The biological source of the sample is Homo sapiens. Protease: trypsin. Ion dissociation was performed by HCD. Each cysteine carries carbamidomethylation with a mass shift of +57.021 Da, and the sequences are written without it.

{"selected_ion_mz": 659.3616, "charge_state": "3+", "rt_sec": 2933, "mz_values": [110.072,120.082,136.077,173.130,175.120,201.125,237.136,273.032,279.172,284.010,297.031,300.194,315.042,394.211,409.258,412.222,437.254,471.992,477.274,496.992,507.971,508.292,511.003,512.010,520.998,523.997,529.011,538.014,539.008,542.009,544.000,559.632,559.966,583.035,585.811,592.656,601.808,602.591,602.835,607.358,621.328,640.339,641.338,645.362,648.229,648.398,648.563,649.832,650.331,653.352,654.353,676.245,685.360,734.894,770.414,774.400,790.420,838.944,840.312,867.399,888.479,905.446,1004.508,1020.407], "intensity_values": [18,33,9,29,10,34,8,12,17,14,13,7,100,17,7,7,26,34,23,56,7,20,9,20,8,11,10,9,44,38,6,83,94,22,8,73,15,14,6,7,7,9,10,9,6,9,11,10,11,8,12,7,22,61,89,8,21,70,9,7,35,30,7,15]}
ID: SIVHAVQAGIFVERMYR (confidence 0.65); alternatively SIVHAVQAGIFVERM[Oxidation]FR (confidence 0.25)
Peaks accounted for under the best match: imm(H) (110.072) | imm(F) (120.082) | imm(Y) (136.077) | a2 (173.130) | y1 (175.120) | b2 (201.125) | b3 (300.194) | a4 (409.258) | b4 (437.254) | b5 (508.292) | y14+++ (559.632) | y14+++ iso1 (559.966) | y9++ (585.811) | y15+++ (592.656) | b6 (607.358) | y10++ (621.328) | parent-H2O+++ (653.352) | y11++ (685.360) | y12++ (734.894) | y13++ (770.414) | y14++ (838.944) | y15++ (888.479)